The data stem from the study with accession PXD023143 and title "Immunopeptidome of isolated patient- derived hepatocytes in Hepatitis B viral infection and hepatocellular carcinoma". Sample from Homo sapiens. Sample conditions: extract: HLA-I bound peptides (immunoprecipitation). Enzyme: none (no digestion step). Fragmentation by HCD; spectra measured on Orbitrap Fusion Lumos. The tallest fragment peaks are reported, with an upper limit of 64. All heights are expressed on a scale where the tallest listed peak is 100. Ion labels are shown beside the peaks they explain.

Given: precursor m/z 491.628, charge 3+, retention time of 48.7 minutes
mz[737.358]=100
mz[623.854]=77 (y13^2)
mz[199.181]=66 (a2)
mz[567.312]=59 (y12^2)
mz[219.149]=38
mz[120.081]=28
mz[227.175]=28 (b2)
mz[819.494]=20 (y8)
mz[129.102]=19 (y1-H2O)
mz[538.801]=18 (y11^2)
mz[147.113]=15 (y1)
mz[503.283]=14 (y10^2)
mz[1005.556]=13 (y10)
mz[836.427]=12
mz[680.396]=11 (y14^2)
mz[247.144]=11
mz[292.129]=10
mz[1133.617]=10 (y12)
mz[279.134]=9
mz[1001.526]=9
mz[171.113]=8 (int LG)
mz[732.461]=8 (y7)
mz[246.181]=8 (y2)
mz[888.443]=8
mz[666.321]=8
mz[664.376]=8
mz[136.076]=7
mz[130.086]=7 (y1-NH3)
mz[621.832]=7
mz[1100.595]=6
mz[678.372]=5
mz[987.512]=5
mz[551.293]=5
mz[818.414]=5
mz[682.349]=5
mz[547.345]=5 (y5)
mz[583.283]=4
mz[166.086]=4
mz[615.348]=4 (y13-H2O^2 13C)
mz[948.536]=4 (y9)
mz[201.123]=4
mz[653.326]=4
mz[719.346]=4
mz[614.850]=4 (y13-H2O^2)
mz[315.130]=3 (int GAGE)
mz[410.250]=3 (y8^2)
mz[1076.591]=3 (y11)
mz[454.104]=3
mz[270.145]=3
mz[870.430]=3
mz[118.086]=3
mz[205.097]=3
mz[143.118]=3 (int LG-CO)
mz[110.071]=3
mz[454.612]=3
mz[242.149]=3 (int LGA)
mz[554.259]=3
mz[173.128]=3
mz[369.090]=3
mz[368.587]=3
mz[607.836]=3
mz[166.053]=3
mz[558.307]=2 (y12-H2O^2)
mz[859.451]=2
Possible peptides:
1. LLLGAGESGKSTIVK - 0.99
Modified residues: none | Bonds covered: 11 of 14 | Measured neutral mass: 1471.862 Da | Order not fixed by the main ion series: G9-K10, S11-I13